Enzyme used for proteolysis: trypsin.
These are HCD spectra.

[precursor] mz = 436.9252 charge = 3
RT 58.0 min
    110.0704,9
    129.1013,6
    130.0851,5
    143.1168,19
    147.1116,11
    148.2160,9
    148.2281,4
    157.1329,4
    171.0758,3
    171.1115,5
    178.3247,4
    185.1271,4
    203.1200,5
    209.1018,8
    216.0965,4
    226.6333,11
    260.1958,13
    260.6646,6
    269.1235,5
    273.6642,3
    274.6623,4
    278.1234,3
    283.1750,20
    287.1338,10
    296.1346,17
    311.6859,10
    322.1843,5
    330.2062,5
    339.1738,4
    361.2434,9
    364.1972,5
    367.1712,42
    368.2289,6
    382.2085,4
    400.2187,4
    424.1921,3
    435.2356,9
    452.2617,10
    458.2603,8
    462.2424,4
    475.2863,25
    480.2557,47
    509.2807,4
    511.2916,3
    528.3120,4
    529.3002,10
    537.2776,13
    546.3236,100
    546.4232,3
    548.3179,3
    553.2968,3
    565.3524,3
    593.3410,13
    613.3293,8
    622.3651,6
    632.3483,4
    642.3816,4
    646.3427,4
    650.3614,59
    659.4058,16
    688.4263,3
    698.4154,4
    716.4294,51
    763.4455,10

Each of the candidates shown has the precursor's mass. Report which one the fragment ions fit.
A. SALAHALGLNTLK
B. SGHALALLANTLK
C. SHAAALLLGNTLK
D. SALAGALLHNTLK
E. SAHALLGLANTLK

E, which is SAHALLGLANTLK. b and y ions matched to peaks: 5 for A, 11 for B, 6 for C, 5 for D and 15 for E.

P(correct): 0.99
Peak identities: 147.1116 is y1 | 260.1958 is y2 | 361.2434 is y3 | 475.2863 is y4 | 546.3236 is y5 | 273.6642 is y5++ | 659.4058 is y6 | 330.2062 is y6++ | 716.4294 is y7 | 296.1346 is b3 | 367.1712 is b4 | 480.2557 is b5 | 593.3410 is b6 | 650.3614 is b7 | 763.4455 is b8 | 129.1013 is y1-H2O | 130.0851 is y1-NH3 | 458.2603 is y4-NH3 | 528.3120 is y5-H2O | 529.3002 is y5-NH3 | 642.3816 is y6-NH3 | 698.4154 is y7-H2O | 278.1234 is b3-H2O | 462.2424 is b5-H2O | 632.3483 is b7-H2O | 339.1738 is a4 | 452.2617 is a5 | 622.3651 is a7 | 143.1168 is internal-LG-CO | 157.1329 is internal-AL-CO | 171.1115 is internal-LG | 185.1271 is internal-AL | 209.1018 is internal-AH | 216.0965 is internal-NT | 269.1235 is internal-ANT-H2O | 287.1338 is internal-ANT | 322.1843 is internal-HAL | 400.2187 is internal-LANT | 110.0704 is imm. H